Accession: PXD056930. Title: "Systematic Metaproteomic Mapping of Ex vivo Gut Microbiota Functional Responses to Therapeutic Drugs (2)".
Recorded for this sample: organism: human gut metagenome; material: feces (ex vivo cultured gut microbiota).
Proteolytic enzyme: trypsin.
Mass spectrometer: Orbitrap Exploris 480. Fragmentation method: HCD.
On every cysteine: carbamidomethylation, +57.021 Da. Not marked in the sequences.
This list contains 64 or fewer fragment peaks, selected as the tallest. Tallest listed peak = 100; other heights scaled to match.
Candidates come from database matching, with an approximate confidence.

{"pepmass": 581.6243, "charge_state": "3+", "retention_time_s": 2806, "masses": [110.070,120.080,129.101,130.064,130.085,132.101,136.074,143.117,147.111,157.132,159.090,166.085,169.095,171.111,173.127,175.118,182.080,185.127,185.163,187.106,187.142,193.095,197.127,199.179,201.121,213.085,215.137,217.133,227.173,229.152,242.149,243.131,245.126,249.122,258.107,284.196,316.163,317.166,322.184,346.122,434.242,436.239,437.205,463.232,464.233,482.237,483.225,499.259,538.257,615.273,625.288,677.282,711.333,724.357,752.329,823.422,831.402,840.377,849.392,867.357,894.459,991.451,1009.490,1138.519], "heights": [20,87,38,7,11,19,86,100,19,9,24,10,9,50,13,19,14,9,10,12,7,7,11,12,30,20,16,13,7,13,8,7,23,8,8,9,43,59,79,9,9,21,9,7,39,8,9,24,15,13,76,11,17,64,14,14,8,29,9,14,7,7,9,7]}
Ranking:
* GILGYTEDAVVSSDFLG (99%)
Modifications: none
Formula: C78H119N17O28
Theoretical neutral mass: 1741.8410 Da
Precursor error: +5.7 ppm
Backbone bonds with an ion: 9 of 16
Identified fragments: 120.08 [immonium F]; 136.07 [immonium Y]; 143.12 [a2]; 171.11 [b2]; 284.20 [b3]; 346.12 [int. TED]; 538.26 [y5]; 625.29 [y6]; 724.36 [y7]; 823.42 [y8]; 831.40 [b8-H2O]; 849.39 [b8]; 894.46 [y9]; 1009.49 [y10]; 1138.52 [y11]